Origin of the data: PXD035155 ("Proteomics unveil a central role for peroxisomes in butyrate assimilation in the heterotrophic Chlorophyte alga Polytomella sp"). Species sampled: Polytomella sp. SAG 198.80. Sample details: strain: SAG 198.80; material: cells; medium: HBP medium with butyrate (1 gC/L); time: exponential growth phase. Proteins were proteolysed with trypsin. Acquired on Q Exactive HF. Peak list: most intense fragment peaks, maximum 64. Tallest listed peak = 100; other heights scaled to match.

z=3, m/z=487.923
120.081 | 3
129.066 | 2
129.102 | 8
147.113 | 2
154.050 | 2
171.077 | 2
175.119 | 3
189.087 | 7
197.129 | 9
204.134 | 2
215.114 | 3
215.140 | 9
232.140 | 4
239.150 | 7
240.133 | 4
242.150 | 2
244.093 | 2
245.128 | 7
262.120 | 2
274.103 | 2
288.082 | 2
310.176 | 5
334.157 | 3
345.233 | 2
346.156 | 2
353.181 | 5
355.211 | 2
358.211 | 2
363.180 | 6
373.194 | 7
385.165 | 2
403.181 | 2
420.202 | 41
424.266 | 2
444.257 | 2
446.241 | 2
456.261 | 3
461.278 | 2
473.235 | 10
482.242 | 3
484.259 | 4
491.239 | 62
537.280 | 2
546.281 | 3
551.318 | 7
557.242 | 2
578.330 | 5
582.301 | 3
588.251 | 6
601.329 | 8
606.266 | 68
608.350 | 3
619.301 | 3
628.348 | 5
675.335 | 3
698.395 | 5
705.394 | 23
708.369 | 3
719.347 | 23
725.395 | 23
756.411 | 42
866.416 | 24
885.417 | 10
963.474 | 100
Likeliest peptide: EIQKPFLDAGMGR
Posterior probability: 0.99
Runners-up: none found
Formula: C64H104N18O19S; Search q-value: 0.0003; Measured neutral mass: 1460.747 Da; Stretches of unproven order: E1-Q3
Interpreted peaks:
y(1)	175.12
y(2)	232.14
y(3)	363.18
y(4)	420.20
y(5)	491.24
y(6)	606.27
y(7)	719.35
y(8)	866.42
y(9)	963.47
y(9)++	482.24
y(10)++	546.28
y(2)-NH3	215.11
y(3)-NH3	346.16
y(6)-H2O	588.25
y(9)-H2O++	473.24
y(10)-H2O++	537.28
b(3)-H2O	353.18
b(5)-H2O	578.33
b(6)-H2O	725.40
a(2)	215.14
int(AG)	129.07
int(IQ)	242.15
int(DAG)	244.09
int(PF)	245.13
int(PFL)	358.21
imm F	120.08